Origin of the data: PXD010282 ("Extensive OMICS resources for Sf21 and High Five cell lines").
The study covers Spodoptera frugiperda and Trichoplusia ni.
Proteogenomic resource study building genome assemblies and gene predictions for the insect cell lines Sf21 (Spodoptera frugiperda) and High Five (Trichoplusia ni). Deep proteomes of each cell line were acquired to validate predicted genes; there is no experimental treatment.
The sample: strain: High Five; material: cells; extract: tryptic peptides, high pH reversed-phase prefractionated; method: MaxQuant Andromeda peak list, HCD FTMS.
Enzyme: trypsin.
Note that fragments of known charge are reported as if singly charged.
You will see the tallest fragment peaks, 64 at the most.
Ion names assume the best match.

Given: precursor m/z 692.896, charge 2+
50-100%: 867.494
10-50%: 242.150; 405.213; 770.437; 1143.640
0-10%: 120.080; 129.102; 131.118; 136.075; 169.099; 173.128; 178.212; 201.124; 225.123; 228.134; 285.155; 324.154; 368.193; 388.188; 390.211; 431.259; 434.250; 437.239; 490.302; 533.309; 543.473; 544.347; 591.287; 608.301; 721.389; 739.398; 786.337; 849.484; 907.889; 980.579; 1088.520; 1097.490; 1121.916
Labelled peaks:
| m/z | ion |
|---|---|
| 431.259 | y4 |
| 544.347 | y5 +I |
| 770.437 | y7 +PE |
| 867.494 | y8 +P |
| 434.250 | y8²⁺ |
| 980.579 | y9 +L |
| 1143.640 | y10 +Y |
| 242.150 | b2 +LQ |
| 405.213 | b3 +Y |
| 129.102 | y1-H2O |
| 849.484 | y8-H2O |
| 225.123 | b2-NH3 |
| 388.188 | b3-NH3 |
| 228.134 | internal NL |
| 285.155 | internal IGN |
| 324.154 | internal PPE |
| 437.239 | internal LPPE |
| 608.301 | internal PPEIGN |
| 136.075 | Imm-Y |
Assignment: LQYLPPEIGNLK (0.99)
Mods: none; Monoisotopic mass: 1383.7762 Da; Backbone bonds with an ion: 6 of 11; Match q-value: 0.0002; Neutral mass: 1383.777 Da; Order taken from the database: L1-Q2, P6-E7, G9-K12